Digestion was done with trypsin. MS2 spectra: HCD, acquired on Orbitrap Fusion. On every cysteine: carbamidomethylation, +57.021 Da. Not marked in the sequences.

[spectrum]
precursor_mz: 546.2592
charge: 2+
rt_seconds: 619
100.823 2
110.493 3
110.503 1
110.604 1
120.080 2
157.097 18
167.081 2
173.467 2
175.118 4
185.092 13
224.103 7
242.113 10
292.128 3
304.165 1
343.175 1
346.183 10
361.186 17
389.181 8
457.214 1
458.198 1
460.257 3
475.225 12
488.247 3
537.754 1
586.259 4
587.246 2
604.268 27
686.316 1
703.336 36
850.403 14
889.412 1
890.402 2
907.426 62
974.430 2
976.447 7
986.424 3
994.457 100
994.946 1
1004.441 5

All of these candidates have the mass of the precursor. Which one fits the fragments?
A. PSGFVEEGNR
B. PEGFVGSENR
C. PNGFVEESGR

Option: A; peptide: PSGFVEEGNR.

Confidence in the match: very strong, 99%
Explained peaks: 120.080 imm F; 157.097 a2; 167.081 b2-H2O; 175.118 y1; 185.092 b2; 224.103 b3-H2O; 242.113 b3; 292.128 int. SGF; 304.165 int. GFV; 346.183 y3; 361.186 a4; 389.181 b4; 457.214 y4-H2O; 458.198 y4-NH3; 460.257 a5; 475.225 y4; 488.247 b5; 586.259 y5-H2O; 587.246 y5-NH3; 604.268 y5; 703.336 y6; 850.403 y7; 889.412 y8-H2O; 890.402 y8-NH3; 907.426 y8; 976.447 y9-H2O; 994.457 y9